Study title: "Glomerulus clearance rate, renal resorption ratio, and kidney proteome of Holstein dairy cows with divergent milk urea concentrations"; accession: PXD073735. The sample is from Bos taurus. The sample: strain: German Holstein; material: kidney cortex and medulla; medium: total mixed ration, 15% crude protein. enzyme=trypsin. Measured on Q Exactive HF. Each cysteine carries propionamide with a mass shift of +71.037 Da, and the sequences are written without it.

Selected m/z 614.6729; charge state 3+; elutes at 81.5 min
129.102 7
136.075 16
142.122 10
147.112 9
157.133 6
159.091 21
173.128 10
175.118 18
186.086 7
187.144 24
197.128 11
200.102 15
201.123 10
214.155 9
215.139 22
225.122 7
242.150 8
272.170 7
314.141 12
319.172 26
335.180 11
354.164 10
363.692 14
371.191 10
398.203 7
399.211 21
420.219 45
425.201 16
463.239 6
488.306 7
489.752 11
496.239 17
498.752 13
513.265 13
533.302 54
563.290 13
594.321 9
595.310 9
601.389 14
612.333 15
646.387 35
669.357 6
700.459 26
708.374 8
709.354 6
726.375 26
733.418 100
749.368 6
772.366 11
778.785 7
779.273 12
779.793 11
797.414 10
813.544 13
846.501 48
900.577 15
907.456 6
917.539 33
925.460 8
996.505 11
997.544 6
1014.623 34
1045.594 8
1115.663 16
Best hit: QLEAAVGGAQALSLLTGSR - firm, 99%
PTMs: none
Molecular formula: C78H136N24O27
Calculated monoisotopic mass: 1841.0007 Da
Intensity explained: 58%
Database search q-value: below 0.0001
Source protein: Xylulose kinase (XYLB, Q3SYZ6)
Residues: 148-166
Taxon: Bos taurus
Measured neutral mass: 1840.997 Da
Residues the ladder does not order: Q1-L2, G17-S18
Peak identities: {"y1 +R": 175.12, "y3 +GS": 319.17, "y4 +T": 420.22, "y5 +L": 533.30, "y6 +L": 646.39, "y7 +S": 733.42, "y8 +L": 846.50, "y9 +A": 917.54, "y10 +Q": 1045.59, "b2 +QL": 242.15, "b3 +E": 371.19, "b5 +AA": 513.27, "b6 +V": 612.33, "b7 +G": 669.36, "b8 +G": 726.38, "b9 +A": 797.41, "b11 +QA": 996.51, "b2-NH3": 225.12, "b3-NH3": 354.16, "b4-NH3": 425.20, "b5-NH3": 496.24, "b6-H2O": 594.32, "b6-NH3": 595.31, "b8-NH3": 709.35, "b10-H2O": 907.46, "a2": 214.16, "internal-LS-CO": 173.13, "internal-GGA": 186.09, "internal-AQ": 200.10, "internal-LS": 201.12}
Likely also present: ITNSLVLDIIK, charge 2, m/z 614.88; its peaks: y1 147.11, b2 215.14, y4 488.31, y5 601.39, y6 700.46, y7 813.54, y8 900.58, y9 1014.62, y10 1115.66